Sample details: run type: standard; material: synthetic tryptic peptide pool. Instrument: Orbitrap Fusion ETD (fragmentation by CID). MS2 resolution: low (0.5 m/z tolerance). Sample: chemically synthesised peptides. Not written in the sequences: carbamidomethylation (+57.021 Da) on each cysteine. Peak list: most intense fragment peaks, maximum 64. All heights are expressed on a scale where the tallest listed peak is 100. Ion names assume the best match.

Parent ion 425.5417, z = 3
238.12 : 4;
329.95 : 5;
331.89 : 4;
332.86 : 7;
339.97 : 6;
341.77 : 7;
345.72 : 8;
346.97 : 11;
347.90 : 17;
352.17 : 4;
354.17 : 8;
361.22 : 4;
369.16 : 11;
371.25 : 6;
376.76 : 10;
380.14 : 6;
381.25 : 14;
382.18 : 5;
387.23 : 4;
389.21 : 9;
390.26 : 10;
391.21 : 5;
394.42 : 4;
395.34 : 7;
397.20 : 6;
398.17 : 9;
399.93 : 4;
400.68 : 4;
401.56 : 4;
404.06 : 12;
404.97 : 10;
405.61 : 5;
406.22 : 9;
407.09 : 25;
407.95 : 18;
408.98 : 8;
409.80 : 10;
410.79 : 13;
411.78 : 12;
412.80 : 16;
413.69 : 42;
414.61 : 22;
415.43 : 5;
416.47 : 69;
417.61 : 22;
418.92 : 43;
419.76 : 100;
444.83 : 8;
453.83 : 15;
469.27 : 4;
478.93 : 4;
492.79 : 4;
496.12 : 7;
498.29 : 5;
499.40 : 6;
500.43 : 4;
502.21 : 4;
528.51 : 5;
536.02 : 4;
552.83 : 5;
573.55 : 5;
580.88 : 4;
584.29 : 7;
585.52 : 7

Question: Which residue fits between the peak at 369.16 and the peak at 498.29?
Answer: Taking the difference yields 129.13, in agreement with glutamate (E), residue mass 129.04.

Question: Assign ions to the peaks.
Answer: [(369.16, "y3"), (498.29, "y4"), (390.26, "y7²⁺"), (389.21, "b8²⁺"), (453.83, "b9²⁺"), (419.76, "p-H2O³⁺")]

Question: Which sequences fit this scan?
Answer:
#1 AGHTEPPSEPPR	very high, 99%